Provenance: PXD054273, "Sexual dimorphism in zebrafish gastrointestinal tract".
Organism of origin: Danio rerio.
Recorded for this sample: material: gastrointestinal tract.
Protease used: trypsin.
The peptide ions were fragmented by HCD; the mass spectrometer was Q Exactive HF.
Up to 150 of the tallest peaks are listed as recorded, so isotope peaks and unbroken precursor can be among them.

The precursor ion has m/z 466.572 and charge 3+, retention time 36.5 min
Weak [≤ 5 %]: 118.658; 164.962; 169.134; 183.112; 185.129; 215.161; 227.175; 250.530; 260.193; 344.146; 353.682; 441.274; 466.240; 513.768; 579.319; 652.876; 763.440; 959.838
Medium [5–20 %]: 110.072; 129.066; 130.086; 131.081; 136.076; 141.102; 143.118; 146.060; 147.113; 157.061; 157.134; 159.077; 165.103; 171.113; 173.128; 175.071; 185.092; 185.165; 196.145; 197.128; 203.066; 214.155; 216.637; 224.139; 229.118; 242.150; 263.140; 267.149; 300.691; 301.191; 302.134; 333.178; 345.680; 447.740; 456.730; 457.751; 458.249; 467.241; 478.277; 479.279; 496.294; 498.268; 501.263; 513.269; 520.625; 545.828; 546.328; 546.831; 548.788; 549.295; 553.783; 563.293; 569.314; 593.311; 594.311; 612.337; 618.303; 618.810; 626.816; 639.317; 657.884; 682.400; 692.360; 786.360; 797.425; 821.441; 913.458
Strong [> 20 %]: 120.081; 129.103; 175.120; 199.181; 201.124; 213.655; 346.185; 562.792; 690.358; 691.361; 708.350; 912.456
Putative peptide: SDVAIDDISLH[Carbamidomethyl]R - 0.70; or none of these - 0.30
Fragment annotation: H immonium = 110.072; a2 = 175.071; y1 = 175.120; b2 = 203.066; b3 = 302.134; y7^2 = 456.730; y8^2 = 513.269; y8^2 13C = 513.768; y9^2 = 548.788; y4 = 569.314; y5 = 682.400; y6 = 797.425; y7 = 912.456; y7 13C = 913.458